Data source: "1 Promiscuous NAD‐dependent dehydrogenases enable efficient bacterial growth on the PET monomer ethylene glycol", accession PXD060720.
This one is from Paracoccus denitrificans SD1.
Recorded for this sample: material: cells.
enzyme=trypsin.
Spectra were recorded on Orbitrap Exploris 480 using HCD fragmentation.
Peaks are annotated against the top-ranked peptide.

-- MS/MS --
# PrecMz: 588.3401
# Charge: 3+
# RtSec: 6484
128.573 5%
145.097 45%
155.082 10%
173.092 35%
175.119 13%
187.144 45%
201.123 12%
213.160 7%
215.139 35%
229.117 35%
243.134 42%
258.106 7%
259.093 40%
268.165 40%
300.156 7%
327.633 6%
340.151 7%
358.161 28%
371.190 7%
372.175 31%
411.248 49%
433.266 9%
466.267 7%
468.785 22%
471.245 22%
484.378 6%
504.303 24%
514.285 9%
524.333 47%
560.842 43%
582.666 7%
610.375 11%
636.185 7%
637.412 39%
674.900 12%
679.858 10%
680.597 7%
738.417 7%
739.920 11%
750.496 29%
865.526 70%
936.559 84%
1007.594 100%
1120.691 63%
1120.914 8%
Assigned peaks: y1 (175.119), y3 (411.248), y4 (524.333), y5 (637.412), y6 (750.496), y7 (865.526), y7^2+ (433.266), y8 (936.559), y8^2+ (468.785), y9 (1007.594), y9^2+ (504.303), y10 (1120.691), y10^2+ (560.842), y11^2+ (610.375), y12^2+ (674.900), b2 (173.092), b2-H2O (155.082), b3-H2O (268.165), a2 (145.097), p-NH3^3+ (582.666), internal-TL-CO (187.144), internal-EV-CO (201.123), internal-VL (213.160), internal-TL (215.139), internal-EV (229.117), internal-LE (243.134), internal-AAD (258.106), internal-EE (259.093), internal-ADL (300.156), internal-EEV-H2O (340.151), internal-EEV (358.161), internal-LAAD (371.190), internal-LEE (372.175), internal-LEEV (471.245)
Call: ATLEEVLAADLILHVR [very strong, 99%]
Elemental formula: C79H135N21O24 | Theoretical neutral mass: 1761.9989 Da | Neutral mass: 1761.998 Da | Stretches of unproven order: A1-T2, L3-E4, H14-V15